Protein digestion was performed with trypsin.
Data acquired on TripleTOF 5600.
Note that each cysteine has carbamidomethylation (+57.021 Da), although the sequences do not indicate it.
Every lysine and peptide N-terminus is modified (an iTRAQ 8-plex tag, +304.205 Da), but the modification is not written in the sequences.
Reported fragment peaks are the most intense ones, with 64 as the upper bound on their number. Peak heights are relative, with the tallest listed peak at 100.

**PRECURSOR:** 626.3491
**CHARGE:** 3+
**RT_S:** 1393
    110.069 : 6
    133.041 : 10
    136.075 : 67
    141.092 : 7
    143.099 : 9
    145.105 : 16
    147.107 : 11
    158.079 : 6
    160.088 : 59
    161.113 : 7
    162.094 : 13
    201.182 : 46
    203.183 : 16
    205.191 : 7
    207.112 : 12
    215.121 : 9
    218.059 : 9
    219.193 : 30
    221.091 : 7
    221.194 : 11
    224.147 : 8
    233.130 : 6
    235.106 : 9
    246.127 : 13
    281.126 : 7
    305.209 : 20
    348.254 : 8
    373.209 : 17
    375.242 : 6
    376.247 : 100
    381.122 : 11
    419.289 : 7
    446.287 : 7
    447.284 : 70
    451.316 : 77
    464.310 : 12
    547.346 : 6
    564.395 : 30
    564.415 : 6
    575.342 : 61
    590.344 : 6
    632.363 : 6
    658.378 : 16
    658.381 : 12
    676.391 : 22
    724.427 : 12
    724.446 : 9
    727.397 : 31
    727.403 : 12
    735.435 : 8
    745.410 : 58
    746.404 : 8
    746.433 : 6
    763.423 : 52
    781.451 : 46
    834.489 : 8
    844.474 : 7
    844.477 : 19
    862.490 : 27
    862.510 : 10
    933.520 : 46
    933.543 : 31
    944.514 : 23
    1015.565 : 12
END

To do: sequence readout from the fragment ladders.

With a charge of 3+, the precursor at m/z 626.3491 amounts to 1876.025 Da as a neutral molecule.

The y ladder begins at 19.018 (water plus a proton) and is read from the C-terminus:
y1 451.316: +432.298 = K(+304.21)
y2 564.395: +113.079 = L/I
y3 724.427: +160.032 = C(+57.02)
y4 781.451: +57.024 = G
y5 944.514: +163.063 = Y
From the final y ion to the full peptide (MH+): 932.52 = a gap, not read here

b series, N-terminal residue first, counted from a proton (1.007):
b1 376.247: +375.240 = A with the terminal +304.21
b2 447.284: +71.037 = A
b3 575.342: +128.058 = Q
b4 676.391: +101.049 = T
b5 763.423: +87.032 = S
b6 862.490: +99.067 = V
b7 933.520: +71.030 = A

Matched peptide: AAQTSVAYGCIK. Calculated mass: 1876.034 Da. The masses do not tell L from I, so that choice is not read from the ladders.

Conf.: very high, 99%
What each peak is: 133.041 C(cam) immonium, 136.075 Y immonium, 207.112 int AY-CO, 218.059 int GC, 221.091 int YG, 235.106 int AY, 305.209 tag ion, 348.254 a(1), 376.247 b(1), 381.122 int YGC, 419.289 a(2), 447.284 b(2), 451.316 y(1), 547.346 a(3), 564.395 y(2), 575.342 b(3), 658.381 b(4)-H2O, 676.391 b(4), 724.427 y(3), 745.410 b(5)-H2O, 746.404 b(5)-NH3, 763.423 b(5), 781.451 y(4), 834.489 a(6), 844.477 b(6)-H2O, 862.490 b(6), 933.520 b(7), 944.514 y(5)